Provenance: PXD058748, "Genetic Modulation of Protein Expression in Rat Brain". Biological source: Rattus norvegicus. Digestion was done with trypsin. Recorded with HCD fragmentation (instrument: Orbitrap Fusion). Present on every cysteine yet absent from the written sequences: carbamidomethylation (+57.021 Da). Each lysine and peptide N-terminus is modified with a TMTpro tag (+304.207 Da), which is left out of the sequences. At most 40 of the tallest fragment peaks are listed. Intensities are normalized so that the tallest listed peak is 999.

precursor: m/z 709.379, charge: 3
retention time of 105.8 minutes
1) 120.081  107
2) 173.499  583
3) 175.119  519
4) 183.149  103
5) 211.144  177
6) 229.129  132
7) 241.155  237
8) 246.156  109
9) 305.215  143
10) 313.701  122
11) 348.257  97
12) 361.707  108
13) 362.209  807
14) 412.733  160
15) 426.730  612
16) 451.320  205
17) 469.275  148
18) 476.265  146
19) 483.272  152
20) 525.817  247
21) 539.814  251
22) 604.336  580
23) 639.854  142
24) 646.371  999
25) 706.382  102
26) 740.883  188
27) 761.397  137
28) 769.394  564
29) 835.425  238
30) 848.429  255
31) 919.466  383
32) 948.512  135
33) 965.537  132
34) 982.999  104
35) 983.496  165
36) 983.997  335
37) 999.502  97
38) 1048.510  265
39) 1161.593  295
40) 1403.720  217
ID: RFDEILEASDGIMVAR
Certainty: 0.99
Modifications: only the fixed ones
Elemental formula: C86[13C]7H153N23[15N]2O29S
Calculated monoisotopic mass: 2125.1162 Da
Measured neutral mass: 2125.115 Da
Residues whose order the peaks leave open: R1-D3, M13-V14
Identified fragments:
1) 120.081  107 "immonium F"
2) 173.499  583 "unknown"
3) 175.119  519 "y1"
4) 183.149  103 "unknown"
5) 211.144  177 "unknown"
6) 229.129  132 "y2-17"
7) 241.155  237 "unknown"
8) 246.156  109 "y2"
9) 305.215  143 "cleaved tag"
10) 313.701  122 "unknown"
11) 348.257  97 "unknown"
12) 361.707  108 "unknown"
13) 362.209  807 "b3(2+)"
14) 412.733  160 "unknown"
15) 426.730  612 "b4(2+)"
16) 451.320  205 "unknown"
17) 469.275  148 "unknown"
18) 476.265  146 "y4"
19) 483.272  152 "b5(2+)"
20) 525.817  247 "unknown"
21) 539.814  251 "b6(2+)"
22) 604.336  580 "b7(2+)"
23) 639.854  142 "b8(2+)"
24) 646.371  999 "y6"
25) 706.382  102 "b3-17"
26) 740.883  188 "b10(2+)"
27) 761.397  137 "y7"
28) 769.394  564 "b11(2+)"
29) 835.425  238 "b4-17"
30) 848.429  255 "y8"
31) 919.466  383 "y9"
32) 948.512  135 "b5-17"
33) 965.537  132 "b5"
34) 982.999  104 "unknown"
35) 983.496  165 "unknown"
36) 983.997  335 "unknown"
37) 999.502  97 "unknown"
38) 1048.510  265 "y10"
39) 1161.593  295 "y11"
40) 1403.720  217 "y13"